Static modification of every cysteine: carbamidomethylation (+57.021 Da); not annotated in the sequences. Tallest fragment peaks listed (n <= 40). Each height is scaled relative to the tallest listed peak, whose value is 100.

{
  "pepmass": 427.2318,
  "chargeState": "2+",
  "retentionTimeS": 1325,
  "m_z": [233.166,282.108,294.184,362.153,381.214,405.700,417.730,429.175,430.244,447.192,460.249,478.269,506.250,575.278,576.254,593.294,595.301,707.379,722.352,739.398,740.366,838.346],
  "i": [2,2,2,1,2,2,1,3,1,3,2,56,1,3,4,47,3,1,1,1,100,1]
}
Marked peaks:
294.184	y2 +FK
381.214	y3 +S
478.269	y4 +P
593.294	y5 +D
740.366	y6 +F
460.249	y4-18
575.278	y5-18
722.352	y6-18
233.166	a2
447.192	internal FDPS
Top hit: IFDPSFK
Confidence in the match: 90%
Chemical formula: C42H60N8O11; Theoretical neutral mass: 852.4382 Da; Precursor mass error: +12.7 ppm

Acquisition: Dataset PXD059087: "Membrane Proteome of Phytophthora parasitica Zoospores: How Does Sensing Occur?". Biological source: Phytophthora nicotianae. Sample details: material: zoospore flagella membrane fraction; time: zoospore stage; medium: V8 liquid medium, then 2% water agar for 7 days, zoospores released in water; extract: membrane-enriched (Mem-PER), SDS-PAGE gel band in-gel tryptic digest. The protease here was trypsin. The data come from timsTOF Pro.